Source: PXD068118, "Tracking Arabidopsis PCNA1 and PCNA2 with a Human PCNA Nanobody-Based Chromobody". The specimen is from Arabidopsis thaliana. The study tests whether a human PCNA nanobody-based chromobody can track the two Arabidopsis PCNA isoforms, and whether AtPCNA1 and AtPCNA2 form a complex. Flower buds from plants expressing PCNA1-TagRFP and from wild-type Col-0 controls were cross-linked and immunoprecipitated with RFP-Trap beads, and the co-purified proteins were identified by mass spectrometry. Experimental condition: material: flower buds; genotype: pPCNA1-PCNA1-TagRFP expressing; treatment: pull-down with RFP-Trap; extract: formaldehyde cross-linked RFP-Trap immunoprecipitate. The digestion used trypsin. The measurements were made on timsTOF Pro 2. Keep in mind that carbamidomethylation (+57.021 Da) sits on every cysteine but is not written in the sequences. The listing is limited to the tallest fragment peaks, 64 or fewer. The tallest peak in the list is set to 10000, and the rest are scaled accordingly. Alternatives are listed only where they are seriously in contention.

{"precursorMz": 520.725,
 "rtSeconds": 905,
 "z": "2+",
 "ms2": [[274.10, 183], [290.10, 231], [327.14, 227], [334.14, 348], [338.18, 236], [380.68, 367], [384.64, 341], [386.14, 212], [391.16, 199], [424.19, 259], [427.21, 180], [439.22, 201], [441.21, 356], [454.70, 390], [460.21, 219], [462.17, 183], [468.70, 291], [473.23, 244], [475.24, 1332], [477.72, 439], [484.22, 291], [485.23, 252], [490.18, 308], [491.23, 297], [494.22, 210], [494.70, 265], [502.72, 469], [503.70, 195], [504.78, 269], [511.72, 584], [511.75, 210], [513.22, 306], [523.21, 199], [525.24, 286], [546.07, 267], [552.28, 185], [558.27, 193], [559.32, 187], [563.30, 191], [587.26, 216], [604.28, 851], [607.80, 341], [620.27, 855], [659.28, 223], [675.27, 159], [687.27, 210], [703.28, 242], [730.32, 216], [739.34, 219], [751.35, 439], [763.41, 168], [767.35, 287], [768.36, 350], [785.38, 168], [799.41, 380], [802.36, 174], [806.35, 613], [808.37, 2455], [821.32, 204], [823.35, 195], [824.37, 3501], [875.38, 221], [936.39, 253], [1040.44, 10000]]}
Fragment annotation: -
Interpretation: unknown